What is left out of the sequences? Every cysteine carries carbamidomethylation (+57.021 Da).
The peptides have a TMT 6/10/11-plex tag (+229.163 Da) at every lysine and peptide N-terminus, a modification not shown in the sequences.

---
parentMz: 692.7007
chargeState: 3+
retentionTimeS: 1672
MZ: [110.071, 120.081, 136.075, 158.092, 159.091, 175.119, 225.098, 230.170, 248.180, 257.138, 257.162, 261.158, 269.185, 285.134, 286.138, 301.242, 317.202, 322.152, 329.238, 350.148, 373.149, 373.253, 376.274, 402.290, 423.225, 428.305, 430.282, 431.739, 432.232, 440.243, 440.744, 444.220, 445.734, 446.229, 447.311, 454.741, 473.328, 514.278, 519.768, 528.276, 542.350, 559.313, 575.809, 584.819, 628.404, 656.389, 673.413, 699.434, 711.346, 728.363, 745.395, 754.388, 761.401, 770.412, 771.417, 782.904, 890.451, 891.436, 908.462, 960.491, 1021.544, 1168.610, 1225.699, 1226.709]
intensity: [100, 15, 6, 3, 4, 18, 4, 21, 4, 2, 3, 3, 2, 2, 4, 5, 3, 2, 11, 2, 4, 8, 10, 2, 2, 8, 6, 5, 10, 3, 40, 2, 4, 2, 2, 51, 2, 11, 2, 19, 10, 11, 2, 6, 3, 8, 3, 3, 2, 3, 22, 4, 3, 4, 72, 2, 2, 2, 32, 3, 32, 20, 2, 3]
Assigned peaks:
110.071  immonium H
120.081  immonium F
136.075  immonium Y
158.092  y1-NH3
159.091  immonium W
175.119  y1
230.170  intact tag
257.138  internal-HF-CO
257.162  y2-NH3
261.158  internal-FL
285.134  internal-HF
286.138  internal-GEV
301.242  a1
322.152  internal-YW-CO
329.238  b1
350.148  internal-YW
373.149  internal-WGE
373.253  y3
428.305  b2
445.734  b6-H2O++
446.229  b6-NH3++
454.741  b6++
519.768  b7-NH3++
528.276  b7++
542.350  b3
559.313  y5
575.809  b8-H2O++
584.819  b8++
656.389  b4
728.363  y6-NH3
745.395  y6
754.388  b5-NH3
771.417  b5
890.451  b6-H2O
891.436  b6-NH3
908.462  b6
1021.544  y8
1168.610  b8
Peptide candidates:
  VVNNDHFLYWGEVVR, probability 0.99
Molecular formula: C94[13C]4H143N24[15N]O25 | Calculated monoisotopic mass: 2075.0791 Da | Precursor mass error: +0.5 ppm | Share of listed intensity explained: 79% | Bond coverage: 12 of 14 | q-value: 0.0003 | Protein: Rho GTPase-activating protein 35 (ARHGAP35, A0A8V0Y423) | Protein's organism: Gallus gallus | Residues the ladder does not order: G11-E12

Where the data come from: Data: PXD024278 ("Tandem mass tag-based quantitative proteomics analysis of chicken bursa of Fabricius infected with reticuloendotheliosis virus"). The sample was obtained from Gallus gallus. The study examines how reticuloendotheliosis virus infection changes the proteome of the chicken bursa of Fabricius over time. Uninfected control chickens were compared with chickens 7, 14, 21 and 28 days after intraperitoneal infection, three chickens per group, using TMT labelling with all groups pooled in each multiplexed set. Experimental condition: strain: specific-pathogen-free chicken; material: bursa of Fabricius; fraction: 5. Peptides were generated by digestion with trypsin. The peptide ions were fragmented by HCD; the mass spectrometer was Q Exactive Plus.